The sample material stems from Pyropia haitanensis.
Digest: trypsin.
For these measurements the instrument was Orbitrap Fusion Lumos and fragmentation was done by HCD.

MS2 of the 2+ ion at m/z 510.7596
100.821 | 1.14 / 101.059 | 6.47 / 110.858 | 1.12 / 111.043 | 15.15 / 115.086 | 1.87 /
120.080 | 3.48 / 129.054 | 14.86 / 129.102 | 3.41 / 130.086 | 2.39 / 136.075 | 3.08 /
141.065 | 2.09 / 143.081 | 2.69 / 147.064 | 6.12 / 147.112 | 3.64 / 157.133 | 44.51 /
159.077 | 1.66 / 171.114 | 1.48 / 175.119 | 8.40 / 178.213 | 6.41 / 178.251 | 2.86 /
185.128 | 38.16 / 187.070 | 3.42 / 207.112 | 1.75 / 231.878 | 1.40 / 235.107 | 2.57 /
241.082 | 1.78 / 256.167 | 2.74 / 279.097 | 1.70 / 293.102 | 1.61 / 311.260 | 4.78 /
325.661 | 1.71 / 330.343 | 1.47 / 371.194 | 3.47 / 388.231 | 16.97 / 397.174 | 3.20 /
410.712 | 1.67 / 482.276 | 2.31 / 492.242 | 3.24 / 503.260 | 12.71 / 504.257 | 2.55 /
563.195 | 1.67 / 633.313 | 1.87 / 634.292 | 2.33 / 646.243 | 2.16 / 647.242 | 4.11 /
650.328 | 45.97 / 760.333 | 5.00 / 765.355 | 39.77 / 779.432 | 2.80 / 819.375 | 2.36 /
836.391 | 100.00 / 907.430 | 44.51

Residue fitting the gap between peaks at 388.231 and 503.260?
The distance between the peaks is 115.029, which fits the residue mass of aspartate (D), 115.027.

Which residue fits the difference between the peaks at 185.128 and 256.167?
Here the gap is 71.039, a match for alanine (A) with its residue mass of 71.037.

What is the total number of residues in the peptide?
9 residues in total.

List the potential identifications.
- LAADFDNVR: 99%

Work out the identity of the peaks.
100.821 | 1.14 [n/a] / 101.059 | 6.47 [n/a] / 110.858 | 1.12 [n/a] / 111.043 | 15.15 [n/a] / 115.086 | 1.87 [internal-AA-28] /
120.080 | 3.48 [imm F] / 129.054 | 14.86 [n/a] / 129.102 | 3.41 [n/a] / 130.086 | 2.39 [n/a] / 136.075 | 3.08 [n/a] /
141.065 | 2.09 [n/a] / 143.081 | 2.69 [internal-AA] / 147.064 | 6.12 [n/a] / 147.112 | 3.64 [n/a] / 157.133 | 44.51 [a2] /
159.077 | 1.66 [internal-AD-28] / 171.114 | 1.48 [n/a] / 175.119 | 8.40 [y1] / 178.213 | 6.41 [n/a] / 178.251 | 2.86 [n/a] /
185.128 | 38.16 [b2] / 187.070 | 3.42 [internal-AD] / 207.112 | 1.75 [n/a] / 231.878 | 1.40 [n/a] / 235.107 | 2.57 [n/a] /
241.082 | 1.78 [n/a] / 256.167 | 2.74 [b3] / 279.097 | 1.70 [n/a] / 293.102 | 1.61 [n/a] / 311.260 | 4.78 [n/a] /
325.661 | 1.71 [n/a] / 330.343 | 1.47 [n/a] / 371.194 | 3.47 [b4] / 388.231 | 16.97 [y3] / 397.174 | 3.20 [n/a] /
410.712 | 1.67 [n/a] / 482.276 | 2.31 [n/a] / 492.242 | 3.24 [n/a] / 503.260 | 12.71 [y4] / 504.257 | 2.55 [n/a] /
563.195 | 1.67 [n/a] / 633.313 | 1.87 [n/a] / 634.292 | 2.33 [n/a] / 646.243 | 2.16 [n/a] / 647.242 | 4.11 [n/a] /
650.328 | 45.97 [y5] / 760.333 | 5.00 [n/a] / 765.355 | 39.77 [y6] / 779.432 | 2.80 [n/a] / 819.375 | 2.36 [n/a] /
836.391 | 100.00 [y7] / 907.430 | 44.51 [y8]

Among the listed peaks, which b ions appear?
b2, b3 and b4.

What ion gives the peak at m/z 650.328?
It is y5 at m/z 650.328: the last 5 residues (FDNVR), charge 1+.

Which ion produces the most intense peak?
Ion: y7. m/z: 836.391. Corresponds to the last 7 residues (ADFDNVR), charge 1+.

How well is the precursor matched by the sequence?
theoretical_mz=510.7591; error=+1.0 ppm.